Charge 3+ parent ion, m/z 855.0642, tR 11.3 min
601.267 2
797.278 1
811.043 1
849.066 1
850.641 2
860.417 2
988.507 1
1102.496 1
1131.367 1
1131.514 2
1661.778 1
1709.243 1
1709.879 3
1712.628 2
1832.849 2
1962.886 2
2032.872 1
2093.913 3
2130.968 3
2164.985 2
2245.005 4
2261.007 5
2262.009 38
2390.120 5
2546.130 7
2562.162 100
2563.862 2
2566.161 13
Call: (ac)-MKPAMETAAEENTEQSQERKVN
Confidence: probable, 90%
Elemental formula: C103H171N31O41S2
Theoretical neutral mass: 2562.1690 Da
Error: +0.7 ppm
Cleavages seen: 8 of 21
Species: Mus musculus
Order not fixed by the main ion series: E6-A8, A9-E10, E11-E14, Q15-N22
Matched peaks:
601.267 2 internal PAMETA
797.278 1 ?
811.043 1 ?
849.066 1 prec-H2O+++
850.641 2 ?
860.417 2 ?
988.507 1 y8+
1102.496 1 b10+
1131.367 1 ?
1131.514 2 y20++
1661.778 1 y14+
1709.243 1 ?
1709.879 3 ?
1712.628 2 ?
1832.849 2 ?
1962.886 2 y17+
2032.872 1 ?
2093.913 3 y18+
2130.968 3 ?
2164.985 2 y19+
2245.005 4 y20-NH3+
2261.007 5 ?
2262.009 38 y20+
2390.120 5 y21+
2546.130 7 ?
2562.162 100 ?
2563.862 2 ?
2566.161 13 ?

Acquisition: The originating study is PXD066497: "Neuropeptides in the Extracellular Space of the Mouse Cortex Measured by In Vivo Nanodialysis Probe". Sample origin: Mus musculus. Take into account that no protease digestion was applied to these peptides. Measured on timsTOF Pro.